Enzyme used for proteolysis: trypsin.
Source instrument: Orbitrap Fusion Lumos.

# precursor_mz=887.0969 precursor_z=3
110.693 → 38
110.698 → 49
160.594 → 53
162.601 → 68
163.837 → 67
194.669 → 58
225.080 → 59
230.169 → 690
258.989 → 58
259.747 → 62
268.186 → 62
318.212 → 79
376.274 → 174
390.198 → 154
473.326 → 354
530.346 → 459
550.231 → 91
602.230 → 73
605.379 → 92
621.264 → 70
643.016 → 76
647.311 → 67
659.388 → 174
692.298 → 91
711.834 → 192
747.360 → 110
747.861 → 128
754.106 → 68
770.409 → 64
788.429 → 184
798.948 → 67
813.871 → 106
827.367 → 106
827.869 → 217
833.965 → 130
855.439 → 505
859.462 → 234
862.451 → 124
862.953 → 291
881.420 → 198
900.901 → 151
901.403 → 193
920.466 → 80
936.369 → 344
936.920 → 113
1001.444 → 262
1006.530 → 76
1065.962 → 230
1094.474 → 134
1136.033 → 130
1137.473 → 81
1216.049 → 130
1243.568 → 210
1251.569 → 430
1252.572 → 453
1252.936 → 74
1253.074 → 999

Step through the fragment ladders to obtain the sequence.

For precursor m/z 887.0969 and charge 3+: neutral mass 2658.269 Da.

y fragments, read from the C-terminus, starting with one water and one proton (19.018):
y1 376.274: +357.256 = K(+229.16)
y2 473.326: +97.052 = P
y3 530.346: +57.020 = G
y4 659.388: +129.042 = E
y5 788.429: +129.041 = E
y6 859.462: +71.033 = A
y7 1006.530: +147.068 = F
MH+ minus the last y ion: 1652.75 = an open gap

Here is the b series, read from the N-terminus and starting from a proton (1.007):
b1 390.198: +389.191 = C(+57.02) with the terminal +229.16
b2 550.231: +160.033 = C(+57.02)
b3 621.264: +71.033 = A
b4 692.298: +71.034 = A
b6 936.369: +244.071 = tentatively D + E, or M(+15.99) + P, order unknown

Joining the ladders at b 936.369 and y 1006.530: 717.38 = an open gap

That gives [+229.1629]-C[+57.0215]C[+57.0215]AA[244.071][717.38]FAEEGPK[+229.1629]; these steps do not settle the rest.

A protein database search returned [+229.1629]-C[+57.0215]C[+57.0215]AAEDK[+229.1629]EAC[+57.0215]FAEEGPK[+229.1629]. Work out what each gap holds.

Gap 244.071 -> ED (244.070)
Gap 717.38 -> K[+229.1629]EAC[+57.0215] (717.368)
Its calculated mass is 2658.270 Da, and the precursor gives 2658.269.

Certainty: 99%
Peak identities: tag ion 230.169; y(1) 376.274; b(1) 390.198; y(2) 473.326; y(3) 530.346; b(2) 550.231; b(3) 621.264; b(7)^2 647.311; y(4) 659.388; b(4) 692.298; b(8)^2 711.834; b(9)^2 747.360; b(9)^2 13C 747.861; y(5)-H2O 770.409; y(5) 788.429; b(10)^2 827.367; y(6) 859.462; y(11)^2 862.451; precursor-NH3^3 881.420; b(11)^2 900.901; b(11)^2 13C 901.403; b(6) 936.369; y(7) 1006.530